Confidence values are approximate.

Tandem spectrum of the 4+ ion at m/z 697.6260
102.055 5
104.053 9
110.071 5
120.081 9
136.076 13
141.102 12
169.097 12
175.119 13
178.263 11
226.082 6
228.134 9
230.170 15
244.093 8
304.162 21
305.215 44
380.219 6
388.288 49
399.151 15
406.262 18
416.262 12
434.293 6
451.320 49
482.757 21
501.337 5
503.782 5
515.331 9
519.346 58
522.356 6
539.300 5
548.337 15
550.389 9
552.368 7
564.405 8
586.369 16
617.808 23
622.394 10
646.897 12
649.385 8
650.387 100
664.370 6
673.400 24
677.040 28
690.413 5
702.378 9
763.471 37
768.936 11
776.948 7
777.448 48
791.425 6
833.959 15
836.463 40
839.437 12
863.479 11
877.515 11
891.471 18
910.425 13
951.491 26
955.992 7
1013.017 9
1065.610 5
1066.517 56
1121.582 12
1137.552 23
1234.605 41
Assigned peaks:
  175.119 y1
  416.262 y3
  515.331 y4
  586.369 y5
  673.400 y6
  836.463 y7
  951.491 y8
  1066.517 y9
  1137.552 y10
  1234.605 y11
  617.808 y11²⁺
  833.959 y12²⁺
  891.471 y13²⁺
  955.992 y14²⁺
  1013.017 y15²⁺
  406.262 b1
  519.346 b2
  650.387 b3
  763.471 b4
  877.515 b5
  1121.582 b7
  777.448 b8²⁺
  501.337 b2-H2O
  768.936 b8-NH3²⁺
  622.394 a3
  141.102 int PA-CO
  169.097 int PA
  226.082 int NE-H2O
  228.134 int LN
  244.093 int NE
  399.151 int PADD
  548.337 int DK[+304.2071]
  791.425 int NEDK[+304.2071]
  102.055 imm. E
  104.053 imm. M
  136.076 imm. Y
  305.215 intact tag
Plausible peptides:
1) [+304.2071]-TLMLNEDK[+304.2071]PADDYSAVLQR | almost certain, 99%
PTMs: a TMTpro tag on the N-terminus and a TMTpro tag on K8
Monoisotopic mass: 2786.4770 Da
Matched intensity: 70%

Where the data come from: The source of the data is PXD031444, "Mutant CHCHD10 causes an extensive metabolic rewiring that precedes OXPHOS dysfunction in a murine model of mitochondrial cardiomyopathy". Sample organism: Mus musculus. Experimental condition: material: heart. Enzymatic digestion was performed using trypsin. Instrument: Orbitrap Fusion Lumos (fragmentation by HCD).